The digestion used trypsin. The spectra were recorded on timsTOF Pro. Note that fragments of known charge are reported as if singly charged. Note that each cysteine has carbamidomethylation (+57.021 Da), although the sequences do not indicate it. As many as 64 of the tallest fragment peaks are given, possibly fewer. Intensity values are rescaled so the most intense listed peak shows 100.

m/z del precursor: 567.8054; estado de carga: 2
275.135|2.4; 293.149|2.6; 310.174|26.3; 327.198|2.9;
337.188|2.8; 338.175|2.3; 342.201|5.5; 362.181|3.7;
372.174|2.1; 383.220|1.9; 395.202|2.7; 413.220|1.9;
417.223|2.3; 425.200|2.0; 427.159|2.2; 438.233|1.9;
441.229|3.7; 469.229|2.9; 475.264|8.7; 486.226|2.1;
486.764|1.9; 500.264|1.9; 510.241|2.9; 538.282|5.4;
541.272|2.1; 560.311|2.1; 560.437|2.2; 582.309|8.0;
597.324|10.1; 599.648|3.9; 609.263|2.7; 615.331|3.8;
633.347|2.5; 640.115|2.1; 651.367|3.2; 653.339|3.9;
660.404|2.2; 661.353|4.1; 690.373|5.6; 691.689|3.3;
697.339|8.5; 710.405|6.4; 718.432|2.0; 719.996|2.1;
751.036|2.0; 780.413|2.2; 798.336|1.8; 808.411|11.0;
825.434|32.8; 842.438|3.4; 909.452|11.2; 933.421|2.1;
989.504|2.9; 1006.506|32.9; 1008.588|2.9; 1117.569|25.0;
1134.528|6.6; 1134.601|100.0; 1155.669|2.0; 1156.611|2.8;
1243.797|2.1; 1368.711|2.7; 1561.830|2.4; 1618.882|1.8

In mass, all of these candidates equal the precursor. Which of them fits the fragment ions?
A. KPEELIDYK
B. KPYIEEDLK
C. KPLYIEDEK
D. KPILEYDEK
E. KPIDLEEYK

A
Matched b and y ions by option: 11 for A, 2 for B, 2 for C, 2 for D and 5 for E.

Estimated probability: 99%
Identified fragments:
  293.15 y2-NH3
  310.17 y2
  327.20 a3
  337.19 b3-H2O
  338.18 b3-NH3
  342.20 int LID
  372.17 int EEL
  413.22 b7(2+)
  425.20 y3
  469.23 int PEEL
  538.28 y4
  582.31 int PEELI
  597.32 b5
  651.37 y5
  697.34 int PEELID
  710.41 b6
  780.41 y6
  808.41 b7-NH3
  825.43 b7
  909.45 y7
  1006.51 y8
  1134.60 prec